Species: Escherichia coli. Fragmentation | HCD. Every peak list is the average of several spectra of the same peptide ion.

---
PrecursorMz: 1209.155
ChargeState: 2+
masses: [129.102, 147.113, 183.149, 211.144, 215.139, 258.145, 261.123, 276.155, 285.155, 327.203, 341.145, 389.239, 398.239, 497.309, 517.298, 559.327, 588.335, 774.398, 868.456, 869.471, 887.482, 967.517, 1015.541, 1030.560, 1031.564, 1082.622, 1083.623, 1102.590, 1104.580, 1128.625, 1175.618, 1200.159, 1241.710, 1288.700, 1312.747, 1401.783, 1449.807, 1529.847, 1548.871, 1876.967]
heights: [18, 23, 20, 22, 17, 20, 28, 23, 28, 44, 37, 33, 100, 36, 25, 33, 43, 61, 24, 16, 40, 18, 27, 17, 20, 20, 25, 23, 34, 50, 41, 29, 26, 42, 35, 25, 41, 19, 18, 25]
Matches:
#1 LVNAVQ[Deamidated]QDVHAILQLGEAQIEK (0.55)
#2 LVNAVQQ[Deamidated]DVHAILQLGEAQIEK (0.40)
Too few site-determining ions to place the modification firmly.
Protein match: RNA polymerase-associated protein RapA (rapA, P60240)
Protein's organism: Escherichia coli
Fragment matches under the best match: y1-H2O (129.102) | y1 (147.113) | y2-H2O (258.145) | y2 (276.155) | int VNA (285.155) | b3 (327.203) | y3 (389.239) | b4 (398.239) | b5 (497.309) | y4 (517.298) | y5 (588.335) | y7 (774.398) | y8-H2O (869.471) | y8 (887.482) | y9 (1015.541) | y10 (1128.625) | p-H2O²⁺ (1200.159) | y11 (1241.710) | y12 (1312.747) | y13 (1449.807) | y14 (1548.871)